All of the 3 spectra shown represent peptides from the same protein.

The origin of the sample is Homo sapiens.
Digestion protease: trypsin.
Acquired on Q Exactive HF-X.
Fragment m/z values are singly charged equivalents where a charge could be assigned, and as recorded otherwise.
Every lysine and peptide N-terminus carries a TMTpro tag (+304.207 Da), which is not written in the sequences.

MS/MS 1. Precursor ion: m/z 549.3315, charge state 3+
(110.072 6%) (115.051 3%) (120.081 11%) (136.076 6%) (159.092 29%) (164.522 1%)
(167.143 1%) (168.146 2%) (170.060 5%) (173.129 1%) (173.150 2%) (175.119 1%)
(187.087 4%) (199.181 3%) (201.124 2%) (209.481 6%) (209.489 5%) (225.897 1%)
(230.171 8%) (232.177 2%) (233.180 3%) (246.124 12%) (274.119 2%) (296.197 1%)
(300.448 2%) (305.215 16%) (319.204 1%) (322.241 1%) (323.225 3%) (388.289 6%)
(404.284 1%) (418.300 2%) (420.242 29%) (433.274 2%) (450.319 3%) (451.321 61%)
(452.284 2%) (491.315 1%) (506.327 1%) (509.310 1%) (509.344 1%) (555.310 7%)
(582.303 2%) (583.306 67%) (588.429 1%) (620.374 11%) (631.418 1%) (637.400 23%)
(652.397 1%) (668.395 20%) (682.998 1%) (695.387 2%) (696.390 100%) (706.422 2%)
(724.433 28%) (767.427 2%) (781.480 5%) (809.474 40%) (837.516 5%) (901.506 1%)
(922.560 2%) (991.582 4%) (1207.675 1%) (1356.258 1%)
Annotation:
m/z 136.08: imm(Y)
m/z 159.09: imm(W)
m/z 173.13: int. IS-CO
m/z 201.12: int. IS
m/z 246.12: int. SW-CO
m/z 274.12: int. SW
m/z 305.22: intact tag
m/z 319.20: y2²⁺
m/z 420.24: b1
m/z 451.32: y1
m/z 555.31: a2
m/z 583.31: b2
m/z 620.37: y2-NH3
m/z 637.40: y2
m/z 668.40: a3
m/z 696.39: b3
m/z 706.42: y3-H2O
m/z 724.43: y3
m/z 781.48: a4
m/z 809.47: b4
m/z 837.52: y4
m/z 922.56: b5
m/z 991.58: b6-H2O
Candidate: DYIIISWK (0.99)

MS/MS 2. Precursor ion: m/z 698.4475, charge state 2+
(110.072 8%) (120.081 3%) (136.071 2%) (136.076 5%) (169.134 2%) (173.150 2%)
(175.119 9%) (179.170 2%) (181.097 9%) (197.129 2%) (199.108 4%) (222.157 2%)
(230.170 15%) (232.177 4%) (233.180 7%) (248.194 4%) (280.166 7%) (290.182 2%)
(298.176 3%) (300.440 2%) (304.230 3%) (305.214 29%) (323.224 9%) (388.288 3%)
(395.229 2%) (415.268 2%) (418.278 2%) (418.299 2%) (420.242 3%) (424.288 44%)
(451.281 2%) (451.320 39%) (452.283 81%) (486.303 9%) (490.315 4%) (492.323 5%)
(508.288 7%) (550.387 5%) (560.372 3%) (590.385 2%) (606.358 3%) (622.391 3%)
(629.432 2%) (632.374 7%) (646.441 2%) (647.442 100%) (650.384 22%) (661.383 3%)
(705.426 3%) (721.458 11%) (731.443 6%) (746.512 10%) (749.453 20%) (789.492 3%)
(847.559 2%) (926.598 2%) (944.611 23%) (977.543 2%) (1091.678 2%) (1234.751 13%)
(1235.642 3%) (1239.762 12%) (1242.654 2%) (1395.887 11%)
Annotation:
m/z 120.08: imm(F)
m/z 169.13: int. VP-CO
m/z 181.10: int. PT-H2O
m/z 197.13: int. VP
m/z 199.11: int. PT
m/z 280.17: int. PTV-H2O
m/z 298.18: int. PTV
m/z 305.21: intact tag
m/z 395.23: int. PTVP
m/z 451.32: y1
m/z 452.28: b1
m/z 550.39: y2
m/z 622.39: a3
m/z 629.43: y3-H2O
m/z 632.37: b3-H2O
m/z 647.44: y3
m/z 650.38: b3
m/z 721.46: a4
m/z 731.44: b4-H2O
m/z 746.51: y4
m/z 749.45: b4
m/z 847.56: y5
m/z 926.60: y6-H2O
m/z 944.61: y6
m/z 1395.89: prec
Candidate: FPTVPVK (0.99)

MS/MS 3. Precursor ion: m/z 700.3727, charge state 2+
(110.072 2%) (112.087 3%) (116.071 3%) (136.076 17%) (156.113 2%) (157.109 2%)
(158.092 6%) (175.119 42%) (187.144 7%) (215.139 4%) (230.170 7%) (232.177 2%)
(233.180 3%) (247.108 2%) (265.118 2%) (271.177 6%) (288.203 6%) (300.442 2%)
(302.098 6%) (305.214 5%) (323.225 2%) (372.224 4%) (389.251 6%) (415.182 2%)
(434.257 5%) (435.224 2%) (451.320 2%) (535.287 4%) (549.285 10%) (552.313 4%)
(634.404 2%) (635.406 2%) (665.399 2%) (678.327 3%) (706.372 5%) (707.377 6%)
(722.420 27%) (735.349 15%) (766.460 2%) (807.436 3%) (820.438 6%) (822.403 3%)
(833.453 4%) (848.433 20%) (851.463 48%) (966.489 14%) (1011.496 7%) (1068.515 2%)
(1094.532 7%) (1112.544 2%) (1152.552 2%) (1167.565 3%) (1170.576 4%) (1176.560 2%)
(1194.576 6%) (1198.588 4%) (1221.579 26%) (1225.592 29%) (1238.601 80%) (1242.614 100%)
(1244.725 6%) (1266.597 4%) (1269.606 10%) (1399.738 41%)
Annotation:
m/z 112.09: imm(R-NH3)
m/z 136.08: imm(Y)
m/z 157.11: y1-H2O
m/z 158.09: y1-NH3
m/z 175.12: y1
m/z 271.18: y2-NH3
m/z 288.20: y2
m/z 302.10: int. DEG
m/z 305.21: intact tag
m/z 372.22: y3-NH3
m/z 389.25: y3
m/z 415.18: int. DEGL
m/z 434.26: b1
m/z 435.22: int. GLYT
m/z 535.29: y4-NH3
m/z 549.29: b2
m/z 552.31: y4
m/z 665.40: y5
m/z 678.33: b3
m/z 722.42: y6
m/z 735.35: b4
m/z 820.44: a5
m/z 833.45: y7-H2O
m/z 848.43: b5
m/z 851.46: y7
m/z 966.49: y8
m/z 1011.50: b6
m/z 1094.53: b7-H2O
m/z 1112.54: b7
m/z 1399.74: prec
Candidate: EDEGLYTIR (0.99)

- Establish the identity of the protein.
  Myomesin-1 (MYOM1, P52179).